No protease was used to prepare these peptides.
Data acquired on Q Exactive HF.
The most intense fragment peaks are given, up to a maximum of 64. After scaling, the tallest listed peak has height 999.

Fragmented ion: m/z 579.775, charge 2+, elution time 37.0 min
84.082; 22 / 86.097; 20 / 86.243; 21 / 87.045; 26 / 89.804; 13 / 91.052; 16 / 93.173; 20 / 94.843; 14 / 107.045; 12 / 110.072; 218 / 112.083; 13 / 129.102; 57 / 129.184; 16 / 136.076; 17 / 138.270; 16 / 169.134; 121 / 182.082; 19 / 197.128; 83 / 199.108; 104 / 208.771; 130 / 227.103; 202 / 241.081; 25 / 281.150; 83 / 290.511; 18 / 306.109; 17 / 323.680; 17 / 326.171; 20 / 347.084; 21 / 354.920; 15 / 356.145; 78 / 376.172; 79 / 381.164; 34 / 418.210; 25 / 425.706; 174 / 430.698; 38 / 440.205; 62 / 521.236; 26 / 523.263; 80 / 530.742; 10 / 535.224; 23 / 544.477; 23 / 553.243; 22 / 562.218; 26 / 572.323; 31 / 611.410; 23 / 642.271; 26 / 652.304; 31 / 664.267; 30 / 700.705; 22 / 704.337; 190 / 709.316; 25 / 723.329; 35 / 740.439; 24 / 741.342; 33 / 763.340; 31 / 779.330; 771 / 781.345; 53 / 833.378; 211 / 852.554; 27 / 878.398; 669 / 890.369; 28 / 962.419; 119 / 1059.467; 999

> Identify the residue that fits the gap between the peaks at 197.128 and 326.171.
The difference is 129.043, which corresponds to glutamate (E), residue mass 129.043.

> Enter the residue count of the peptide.
Peptide length = 11 residues.

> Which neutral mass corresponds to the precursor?
Take the m/z, subtract 1.00728, multiply what remains by 2, and you get 1157.535 Da.

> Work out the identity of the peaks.
110.072 -> imm(H), 136.076 -> imm(Y), 169.134 -> a2, 182.082 -> y1, 197.128 -> b2, 199.108 -> internal PE-CO, 227.103 -> internal PE, 281.150 -> y2, 326.171 -> b3, 356.145 -> internal PEE, 418.210 -> y3, 430.698 -> b9-H2O++, 521.236 -> y10-H2O++, 704.337 -> y7, 723.329 -> b8-H2O, 741.342 -> b8, 833.378 -> y8, 878.398 -> b9, 962.419 -> y9, 1059.467 -> y10

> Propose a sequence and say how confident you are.
VPEEGGATHVY
ID confidence: 0.99